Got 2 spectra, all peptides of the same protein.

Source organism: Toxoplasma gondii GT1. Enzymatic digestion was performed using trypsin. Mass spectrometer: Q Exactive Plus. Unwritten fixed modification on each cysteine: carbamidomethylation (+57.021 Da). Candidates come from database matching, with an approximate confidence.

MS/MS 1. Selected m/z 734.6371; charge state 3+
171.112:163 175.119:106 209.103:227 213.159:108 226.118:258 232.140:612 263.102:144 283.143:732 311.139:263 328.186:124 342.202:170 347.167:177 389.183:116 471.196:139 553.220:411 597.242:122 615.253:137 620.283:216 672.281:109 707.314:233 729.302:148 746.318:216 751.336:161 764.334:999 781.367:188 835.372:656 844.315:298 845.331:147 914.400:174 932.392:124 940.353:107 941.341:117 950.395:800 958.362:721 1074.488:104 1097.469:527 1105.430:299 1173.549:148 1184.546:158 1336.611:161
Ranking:
1. HAFDGSGGDNFFDAGSCIDGR - confident
Ions assigned:
175.12: y1
232.14: y2
347.17: y3
620.28: y5
707.31: y6
764.33: y7
835.37: y8
950.40: y9
1097.47: y10
209.10: b2
471.20: b4
615.25: b6
672.28: b7
729.30: b8
844.32: b9
958.36: b10
1105.43: b11
553.22: b11++
746.32: y7-H2O
932.39: y9-H2O
597.24: b6-H2O
940.35: b10-H2O
941.34: b10-NH3
263.10: internal-FD

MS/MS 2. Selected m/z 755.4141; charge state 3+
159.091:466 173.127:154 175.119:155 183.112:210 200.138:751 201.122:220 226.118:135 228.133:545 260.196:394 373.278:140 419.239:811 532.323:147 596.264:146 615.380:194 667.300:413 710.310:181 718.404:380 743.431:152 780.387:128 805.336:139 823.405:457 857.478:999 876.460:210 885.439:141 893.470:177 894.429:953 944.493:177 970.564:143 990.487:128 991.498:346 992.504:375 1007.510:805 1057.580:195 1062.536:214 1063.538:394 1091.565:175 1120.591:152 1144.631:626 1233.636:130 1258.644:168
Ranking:
1. NLSEEHIAILSSLNQNQLLK - confident
Ions assigned:
260.20: y2
373.28: y3
615.38: y5
743.43: y6
857.48: y7
970.56: y8
1057.58: y9
1144.63: y10
228.13: b2
710.31: b6
894.43: b8
1007.51: b9
1120.59: b10
990.49: b9-NH3
200.14: a2
173.13: internal-LS-CO
183.11: internal-LS-H2O
201.12: internal-LS

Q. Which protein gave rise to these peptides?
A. Putative adenylosuccinate lyase (TGGT1_277760, S7W8K0).

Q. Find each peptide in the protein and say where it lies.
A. NLSEEHIAILSSLNQNQLLK (72-91), HAFDGSGGDNFFDAGSCIDGR (610-630).

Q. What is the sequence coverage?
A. 41 of the 662 residues, or 6%.